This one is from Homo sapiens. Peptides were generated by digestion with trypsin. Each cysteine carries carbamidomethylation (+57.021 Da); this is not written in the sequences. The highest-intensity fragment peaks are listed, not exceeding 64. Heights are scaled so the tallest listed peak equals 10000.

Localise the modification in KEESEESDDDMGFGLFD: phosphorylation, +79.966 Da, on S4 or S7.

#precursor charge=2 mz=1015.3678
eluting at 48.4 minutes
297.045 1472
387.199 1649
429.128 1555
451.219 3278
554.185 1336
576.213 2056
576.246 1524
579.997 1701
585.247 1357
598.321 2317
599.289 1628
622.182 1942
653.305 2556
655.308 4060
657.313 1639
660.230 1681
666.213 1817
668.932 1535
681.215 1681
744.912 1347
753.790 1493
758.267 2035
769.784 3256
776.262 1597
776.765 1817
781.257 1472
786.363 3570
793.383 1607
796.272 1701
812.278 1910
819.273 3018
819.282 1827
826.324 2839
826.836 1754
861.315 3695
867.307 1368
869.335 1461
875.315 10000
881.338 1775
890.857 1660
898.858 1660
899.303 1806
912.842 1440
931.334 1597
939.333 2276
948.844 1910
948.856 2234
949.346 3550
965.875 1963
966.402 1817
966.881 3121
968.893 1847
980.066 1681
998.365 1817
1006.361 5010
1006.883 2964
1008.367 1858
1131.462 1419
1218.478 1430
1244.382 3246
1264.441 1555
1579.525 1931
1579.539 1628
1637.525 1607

ion(s): b_4 at 554.185, b_6 at 812.278 and y_11 at 1218.478 | fits: S4 | does not fit: S7. S4 is the modified position, so the peptide reads KEES(+79.97)EESDDDMGFGLFD.

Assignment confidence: high, 95%
Ions assigned: 451.22: y_4, 554.19: b_4, 585.25: b_5-H3PO4, 655.31: y_6, 666.21: b_5-NH3, 769.78: b_14-H3PO4^2, 781.26: b_13-H2O^2, 786.36: y_7, 812.28: b_6, 826.32: b_15-H3PO4^2, 875.32: b_15^2, 899.30: b_7, 948.84: b_16^2, 949.35: b_16^2+i, 1006.36: prec-H2O^2, 1218.48: y_11, 1244.38: b_10, 1579.53: b_13